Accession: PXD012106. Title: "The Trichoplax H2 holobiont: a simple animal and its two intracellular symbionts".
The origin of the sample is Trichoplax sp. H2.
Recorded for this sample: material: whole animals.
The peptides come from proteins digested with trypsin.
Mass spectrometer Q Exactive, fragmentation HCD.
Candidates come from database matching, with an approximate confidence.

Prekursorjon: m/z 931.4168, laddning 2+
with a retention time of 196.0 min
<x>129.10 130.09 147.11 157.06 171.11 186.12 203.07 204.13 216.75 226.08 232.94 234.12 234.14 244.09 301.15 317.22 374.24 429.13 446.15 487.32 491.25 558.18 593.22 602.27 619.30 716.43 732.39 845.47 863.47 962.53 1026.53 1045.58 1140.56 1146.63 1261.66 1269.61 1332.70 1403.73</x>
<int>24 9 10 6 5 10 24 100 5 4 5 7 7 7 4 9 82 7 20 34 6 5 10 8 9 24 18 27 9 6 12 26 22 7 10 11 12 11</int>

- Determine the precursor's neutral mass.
  The neutral mass is 1860.819 Da, from (m/z − 1.00728) × 2.

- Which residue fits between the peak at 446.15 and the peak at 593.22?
  The step is 147.07; phenylalanine (F) has residue mass 147.07 and matches it.

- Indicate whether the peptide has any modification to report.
  The answer is yes: oxidation on M9.

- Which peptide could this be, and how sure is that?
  {"SDENFENYM[Oxidation]TQIGIGK": 0.99}

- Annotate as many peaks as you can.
  147.11	y1 +K
204.13	y2 +G
317.22	y3 +I
374.24	y4 +G
487.32	y5 +I
716.43	y7 +TQ
1026.53	y9 +YM[Oxidation]
1140.56	y10 +N
1269.61	y11 +E
203.07	b2 +SD
446.15	b4 +EN
593.22	b5 +F
129.10	y1-H2O
130.09	y1-NH3
186.12	y2-H2O
962.53	y9-CH4SO
429.13	b4-NH3
171.11	int IG
226.08	int EN-H2O
244.09	int EN

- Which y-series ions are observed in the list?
  y1, y2, y3, y4, y5, y7, y9, y10 and y11.

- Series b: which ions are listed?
  b2, b4 and b5.

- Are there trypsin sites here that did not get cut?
  Zero missed sites.

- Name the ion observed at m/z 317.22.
  The ion y3 accounts for m/z 317.22: the last 3 residues (IGK), charge 1+.